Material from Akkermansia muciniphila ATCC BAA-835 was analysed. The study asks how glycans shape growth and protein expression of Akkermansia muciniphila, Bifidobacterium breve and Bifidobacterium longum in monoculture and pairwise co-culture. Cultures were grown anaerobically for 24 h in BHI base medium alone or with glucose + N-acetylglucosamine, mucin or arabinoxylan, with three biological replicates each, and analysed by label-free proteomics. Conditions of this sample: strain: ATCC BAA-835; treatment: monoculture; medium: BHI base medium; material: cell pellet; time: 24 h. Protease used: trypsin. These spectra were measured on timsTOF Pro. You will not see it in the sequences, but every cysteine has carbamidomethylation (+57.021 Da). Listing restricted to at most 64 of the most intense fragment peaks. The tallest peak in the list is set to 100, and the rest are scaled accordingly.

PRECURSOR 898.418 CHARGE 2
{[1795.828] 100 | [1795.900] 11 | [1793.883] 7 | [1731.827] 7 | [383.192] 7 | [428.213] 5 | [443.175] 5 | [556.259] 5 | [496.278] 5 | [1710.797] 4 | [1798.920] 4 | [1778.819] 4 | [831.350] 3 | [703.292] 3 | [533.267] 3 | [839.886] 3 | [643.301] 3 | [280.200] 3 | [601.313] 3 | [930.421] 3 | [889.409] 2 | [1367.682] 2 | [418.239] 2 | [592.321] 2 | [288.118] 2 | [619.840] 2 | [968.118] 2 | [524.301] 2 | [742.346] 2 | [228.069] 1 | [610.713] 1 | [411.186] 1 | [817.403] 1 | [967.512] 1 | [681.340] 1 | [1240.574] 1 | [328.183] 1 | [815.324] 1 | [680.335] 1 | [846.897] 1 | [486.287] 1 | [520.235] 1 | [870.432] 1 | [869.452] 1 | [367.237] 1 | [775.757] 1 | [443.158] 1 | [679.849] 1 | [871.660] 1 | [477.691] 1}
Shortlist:
#1 SPEELM[Oxidation]QVWFDSVGR: 90%
Mods: oxidation on M6
Molecular formula: C79H118N20O26S
Theoretical neutral mass: 1794.8247 Da
Matched intensity: 57%
Bond coverage: 8 of 14
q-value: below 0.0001
Protein match: alpha-L-fucosidase (Amuc_0392, B2UNB9)
Protein positions: 315-329
Protein's organism: Akkermansia muciniphila
Precursor neutral mass: 1794.821 Da
Order not shown by the fragments: S1-E4, S12-R15
Labelled peaks:
* 1795.83 = prec
* 443.18 = b4
* 556.26 = b5
* 831.35 = b7
* 703.29 = b6
* 533.27 = y5
* 930.42 = b8
* 889.41 = prec-H2O²⁺
* 418.24 = y4
* 1240.57 = y10
* 680.34 = y6